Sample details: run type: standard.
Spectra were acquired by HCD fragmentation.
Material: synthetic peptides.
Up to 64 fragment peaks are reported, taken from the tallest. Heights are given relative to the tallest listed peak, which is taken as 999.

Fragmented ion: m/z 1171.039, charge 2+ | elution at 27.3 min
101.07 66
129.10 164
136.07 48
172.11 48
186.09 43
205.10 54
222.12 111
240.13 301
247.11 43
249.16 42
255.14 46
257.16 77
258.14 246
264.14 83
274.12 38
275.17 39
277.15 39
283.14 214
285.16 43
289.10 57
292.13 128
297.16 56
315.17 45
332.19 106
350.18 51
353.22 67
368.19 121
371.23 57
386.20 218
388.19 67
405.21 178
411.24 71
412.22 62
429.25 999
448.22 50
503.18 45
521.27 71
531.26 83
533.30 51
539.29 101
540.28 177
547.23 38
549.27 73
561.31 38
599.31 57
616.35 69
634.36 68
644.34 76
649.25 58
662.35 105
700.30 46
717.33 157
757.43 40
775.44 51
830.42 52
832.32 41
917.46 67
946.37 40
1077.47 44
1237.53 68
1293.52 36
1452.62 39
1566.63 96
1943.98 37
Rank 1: EKQYLINSQC[+57.0215]C[+57.0215]SLC[+57.0215]QPGQK
Estimated confidence: confident, 99%
Competing matches: none close
Monoisotopic mass: 2340.0661 Da; Share of listed intensity explained: 78%; Neutral mass: 2340.063 Da; Order not shown by the fragments: E1-K2, S8-Q9, C14-Q15, Q18-K19
Fragment annotation: 101.07: imm Q, 129.10: y1-H2O, 136.07: imm Y, 186.09: internal GQ, 240.13: b2-H2O, 249.16: internal YL-CO, 257.16: y2-H2O, 258.14: b2, 264.14: internal QY-CO, 275.17: y2, 277.15: internal YL, 283.14: internal QPG, 289.10: internal QC[+57.0215], 292.13: internal QY, 315.17: y3-NH3, 332.19: y3, 368.19: b3-H2O, 386.20: b3, 405.21: internal QYL, 411.24: y4-H2O, 412.22: y4-NH3, 429.25: y4, 521.27: a4, 531.26: b4-H2O, 533.30: internal KQYL, 540.28: y5-NH3, 549.27: b4, 634.36: a5, 644.34: b5-H2O, 662.35: b5, 700.30: y6-NH3, 717.33: y6, 757.43: b6-H2O, 775.44: b6, 830.42: y7, 917.46: y8, 1077.47: y9, 1237.53: y10, 1452.62: y12, 1566.63: y13